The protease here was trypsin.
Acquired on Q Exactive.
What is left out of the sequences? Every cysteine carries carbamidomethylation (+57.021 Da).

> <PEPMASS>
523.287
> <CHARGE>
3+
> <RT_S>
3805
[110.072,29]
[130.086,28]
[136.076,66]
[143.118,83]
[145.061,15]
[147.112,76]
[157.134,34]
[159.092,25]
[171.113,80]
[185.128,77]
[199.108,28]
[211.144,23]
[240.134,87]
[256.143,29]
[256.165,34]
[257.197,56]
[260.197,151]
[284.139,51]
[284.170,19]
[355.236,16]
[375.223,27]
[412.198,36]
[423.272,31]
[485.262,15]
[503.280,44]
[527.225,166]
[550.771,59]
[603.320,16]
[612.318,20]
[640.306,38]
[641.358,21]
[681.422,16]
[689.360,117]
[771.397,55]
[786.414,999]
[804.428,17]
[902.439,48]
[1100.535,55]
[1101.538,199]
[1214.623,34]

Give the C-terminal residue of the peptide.
Lysine [K].

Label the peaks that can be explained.
143.118 [a2+] | 171.113 [b2+] | 147.112 [y1+] | 550.771 [y10++] | 771.397 [y7+] | 1100.535 [y10+] | 902.439 [y8+] | 110.072 [immonium H] | 130.086 [y1-NH3+] | 284.170 [y2+] | 355.236 [b4+]

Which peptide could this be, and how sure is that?
VALALPTMSSVDVHK
Estimated probability: 99%

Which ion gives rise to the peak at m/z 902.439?
At m/z 902.439: y8+, corresponding to the last 8 residues (MSSVDVHK), charge 1+.

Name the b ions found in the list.
b2 and b4.

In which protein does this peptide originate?
Dynein heavy chain at 16F (Dhc16F, Q9VWZ3), residues 1094 to 1108.